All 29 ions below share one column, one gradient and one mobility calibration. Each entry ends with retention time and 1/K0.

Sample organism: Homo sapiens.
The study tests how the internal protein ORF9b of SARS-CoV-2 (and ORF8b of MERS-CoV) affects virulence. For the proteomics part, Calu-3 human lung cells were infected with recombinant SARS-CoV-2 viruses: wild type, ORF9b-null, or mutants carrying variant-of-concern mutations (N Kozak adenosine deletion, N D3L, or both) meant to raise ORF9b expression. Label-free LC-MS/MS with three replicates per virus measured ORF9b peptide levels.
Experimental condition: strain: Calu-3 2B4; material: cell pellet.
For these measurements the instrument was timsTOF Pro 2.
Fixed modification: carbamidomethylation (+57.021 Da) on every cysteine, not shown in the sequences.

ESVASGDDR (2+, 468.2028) RT 14.3 min; 1/K0 = 0.795
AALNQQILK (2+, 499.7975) RT 24.1 min; 1/K0 = 0.818
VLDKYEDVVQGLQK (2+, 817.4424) RT 34.2 min; 1/K0 = 1.088
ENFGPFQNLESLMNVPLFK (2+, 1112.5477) RT 57.7 min; 1/K0 = 1.238
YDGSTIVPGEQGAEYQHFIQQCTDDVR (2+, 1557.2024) RT 40.6 min; 1/K0 = 1.427
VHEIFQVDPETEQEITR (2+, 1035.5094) RT 36.3 min; 1/K0 = 1.173
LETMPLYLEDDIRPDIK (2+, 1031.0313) RT 44.4 min; 1/K0 = 1.202
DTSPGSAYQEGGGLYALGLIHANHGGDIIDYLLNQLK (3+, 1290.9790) RT 56.9 min; 1/K0 = 1.234
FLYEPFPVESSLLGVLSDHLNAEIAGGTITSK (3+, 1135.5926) RT 57.0 min; 1/K0 = 1.151
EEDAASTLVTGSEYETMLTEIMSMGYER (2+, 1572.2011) RT 57.7 min; 1/K0 = 1.416
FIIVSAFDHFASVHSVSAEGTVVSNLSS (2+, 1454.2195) RT 50.0 min; 1/K0 = 1.530
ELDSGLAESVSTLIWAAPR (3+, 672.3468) RT 53.2 min; 1/K0 = 0.927
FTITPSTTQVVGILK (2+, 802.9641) RT 44.9 min; 1/K0 = 1.075
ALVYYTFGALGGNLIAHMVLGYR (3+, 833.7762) RT 56.4 min; 1/K0 = 1.121
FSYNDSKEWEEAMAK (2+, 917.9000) RT 34.2 min; 1/K0 = 1.122
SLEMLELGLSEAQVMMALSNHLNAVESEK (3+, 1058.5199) RT 57.3 min; 1/K0 = 1.223
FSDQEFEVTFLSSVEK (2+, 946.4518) RT 49.0 min; 1/K0 = 1.164
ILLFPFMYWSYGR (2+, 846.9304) RT 57.6 min; 1/K0 = 1.069
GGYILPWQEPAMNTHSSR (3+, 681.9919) RT 38.8 min; 1/K0 = 0.933
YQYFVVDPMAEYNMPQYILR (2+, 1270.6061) RT 53.0 min; 1/K0 = 1.340
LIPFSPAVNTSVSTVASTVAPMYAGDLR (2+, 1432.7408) RT 52.9 min; 1/K0 = 1.441
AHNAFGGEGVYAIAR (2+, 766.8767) RT 28.2 min; 1/K0 = 1.013
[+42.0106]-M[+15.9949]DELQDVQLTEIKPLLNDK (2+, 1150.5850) RT 47.9 min; 1/K0 = 1.366
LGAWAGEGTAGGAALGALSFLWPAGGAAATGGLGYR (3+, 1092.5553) RT 57.0 min; 1/K0 = 1.260
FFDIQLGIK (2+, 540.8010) RT 45.5 min; 1/K0 = 0.857
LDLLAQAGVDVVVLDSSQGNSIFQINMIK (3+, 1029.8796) RT 58.4 min; 1/K0 = 1.079
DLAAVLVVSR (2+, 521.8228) RT 41.4 min; 1/K0 = 0.883
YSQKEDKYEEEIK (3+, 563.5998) RT 13.7 min; 1/K0 = 0.825
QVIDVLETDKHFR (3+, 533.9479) RT 30.3 min; 1/K0 = 0.802